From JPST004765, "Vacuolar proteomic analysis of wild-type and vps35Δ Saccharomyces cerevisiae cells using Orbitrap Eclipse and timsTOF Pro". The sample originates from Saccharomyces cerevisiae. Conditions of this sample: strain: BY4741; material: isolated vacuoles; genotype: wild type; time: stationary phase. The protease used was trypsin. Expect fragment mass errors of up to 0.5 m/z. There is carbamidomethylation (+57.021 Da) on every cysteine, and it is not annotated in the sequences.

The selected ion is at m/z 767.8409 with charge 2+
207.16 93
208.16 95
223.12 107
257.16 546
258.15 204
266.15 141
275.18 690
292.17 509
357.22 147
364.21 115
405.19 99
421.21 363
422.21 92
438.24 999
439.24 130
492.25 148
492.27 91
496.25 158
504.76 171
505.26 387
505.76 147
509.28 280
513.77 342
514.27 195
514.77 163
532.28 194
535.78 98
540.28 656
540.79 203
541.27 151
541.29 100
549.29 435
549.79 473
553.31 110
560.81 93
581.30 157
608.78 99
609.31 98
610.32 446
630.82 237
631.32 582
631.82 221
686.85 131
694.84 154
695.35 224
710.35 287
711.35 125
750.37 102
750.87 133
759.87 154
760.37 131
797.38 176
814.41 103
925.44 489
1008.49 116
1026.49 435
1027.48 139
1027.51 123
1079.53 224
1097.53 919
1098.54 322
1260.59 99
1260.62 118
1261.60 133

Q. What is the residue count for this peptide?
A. The peptide has 13 residues.

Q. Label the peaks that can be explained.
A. y3 (438.24), b10 (1097.53), y2 (275.18), y2-H2O (257.16), b8 (925.44), y5 (610.32), b10++ (549.29), b9 (1026.49), y3-NH3 (421.21), b9++ (513.77), b10 isotope (1098.54), b6 (710.35), y4 (509.28), b11++ (630.82), b10-H2O (1079.53), b7 (797.38), b5 (581.30), y4-NH3 (492.25), b3 (357.22), b9 isotope (1027.48), y3 isotope (439.24), b6 isotope (711.35), b11 (1260.62), b9-H2O (1008.49), a5 (553.31), y3-NH3 isotope (422.21)

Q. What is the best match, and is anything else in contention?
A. DQLSHESQTAYQQ
Match probability: 99%

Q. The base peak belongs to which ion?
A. The signal at m/z 438.24 corresponds to y3, namely the last 3 residues (YQQ), charge 1+.

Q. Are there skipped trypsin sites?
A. None were missed.

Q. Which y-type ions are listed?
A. y2, y3, y4 and y5.

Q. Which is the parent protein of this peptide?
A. Endonuclease NBR9 (NBR9, Q08954), residues 41 to 53.